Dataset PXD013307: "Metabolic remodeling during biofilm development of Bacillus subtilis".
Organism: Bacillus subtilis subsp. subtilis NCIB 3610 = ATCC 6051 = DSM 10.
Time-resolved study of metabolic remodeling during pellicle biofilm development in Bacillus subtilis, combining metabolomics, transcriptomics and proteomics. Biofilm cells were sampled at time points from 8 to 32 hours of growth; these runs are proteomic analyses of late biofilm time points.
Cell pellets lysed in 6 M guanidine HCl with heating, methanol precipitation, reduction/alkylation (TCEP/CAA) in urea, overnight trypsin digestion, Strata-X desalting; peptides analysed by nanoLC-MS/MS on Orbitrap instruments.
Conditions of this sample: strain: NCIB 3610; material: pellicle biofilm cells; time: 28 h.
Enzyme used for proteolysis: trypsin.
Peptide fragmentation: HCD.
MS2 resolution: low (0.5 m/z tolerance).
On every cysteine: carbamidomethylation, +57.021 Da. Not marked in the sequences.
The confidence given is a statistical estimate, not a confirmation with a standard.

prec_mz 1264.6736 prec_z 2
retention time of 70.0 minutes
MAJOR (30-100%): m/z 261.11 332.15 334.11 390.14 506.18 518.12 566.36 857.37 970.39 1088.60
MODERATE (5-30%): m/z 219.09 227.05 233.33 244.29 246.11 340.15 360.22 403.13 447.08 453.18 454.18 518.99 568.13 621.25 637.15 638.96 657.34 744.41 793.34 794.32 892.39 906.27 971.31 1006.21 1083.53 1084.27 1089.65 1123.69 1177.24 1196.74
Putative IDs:
#1 ALM(+15.99)ADPELLILDEPVTGLDFIAR (very strong, 99%)
Calculated monoisotopic mass: 2527.3244 Da
Explained intensity: 53%
Bond coverage: 13 of 22
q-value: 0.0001
From protein: Uncharacterized ABC transporter ATP-binding protein YlmA (ylmA, O31723)
Assigned peaks: 246.11 y2, 332.15 b3, 403.13 b4, 506.18 y4, 518.12 b5, 518.99 b5 M+1, 621.25 y5, 744.41 b7, 857.37 b8, 892.39 y8, 970.39 b9, 971.31 b9 M+1, 1006.21 y18++, 1083.53 b10, 1088.60 y10, 1089.65 y10 M+1, 1196.74 b11